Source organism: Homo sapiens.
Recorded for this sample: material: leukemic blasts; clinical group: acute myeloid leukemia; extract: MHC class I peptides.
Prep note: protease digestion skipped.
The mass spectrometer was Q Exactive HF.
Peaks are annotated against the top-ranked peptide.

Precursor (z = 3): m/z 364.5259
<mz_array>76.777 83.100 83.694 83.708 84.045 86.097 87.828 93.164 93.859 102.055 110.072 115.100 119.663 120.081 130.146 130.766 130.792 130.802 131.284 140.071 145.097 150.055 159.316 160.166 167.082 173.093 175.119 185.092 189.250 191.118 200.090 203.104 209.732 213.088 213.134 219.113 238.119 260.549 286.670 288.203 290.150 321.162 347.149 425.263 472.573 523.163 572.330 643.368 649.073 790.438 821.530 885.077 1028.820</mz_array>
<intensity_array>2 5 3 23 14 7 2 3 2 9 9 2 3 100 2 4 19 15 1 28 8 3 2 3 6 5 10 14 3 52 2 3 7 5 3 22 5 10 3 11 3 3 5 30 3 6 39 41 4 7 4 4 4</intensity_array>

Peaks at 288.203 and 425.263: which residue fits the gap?
Here the gap is 137.060, a match for histidine (H) with its residue mass of 137.059.

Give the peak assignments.
84.045 -> imm E-H2O | 86.097 -> imm L/I | 102.055 -> a1 | 110.072 -> imm H | 120.081 -> imm F | 145.097 -> int(TA-CO) | 173.093 -> int(TA) | 175.119 -> y1 | 191.118 -> int(AF-CO) | 203.104 -> a2 | 213.088 -> b2-H2O | 213.134 -> y3++ | 219.113 -> int(AF) | 286.670 -> y4++ | 288.203 -> y2 | 290.150 -> int(AFA) | 425.263 -> y3 | 572.330 -> y4 | 643.368 -> y5 | 790.438 -> y6

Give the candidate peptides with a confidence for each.
1) ETAFAFHLR [near certain]

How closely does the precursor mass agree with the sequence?
Referenced to the computed m/z of 364.5259, the error is -0.1 ppm.

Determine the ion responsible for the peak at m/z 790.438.
m/z: 790.438 | Ion: y6 | Description: the last 6 residues (FAFHLR), charge 1+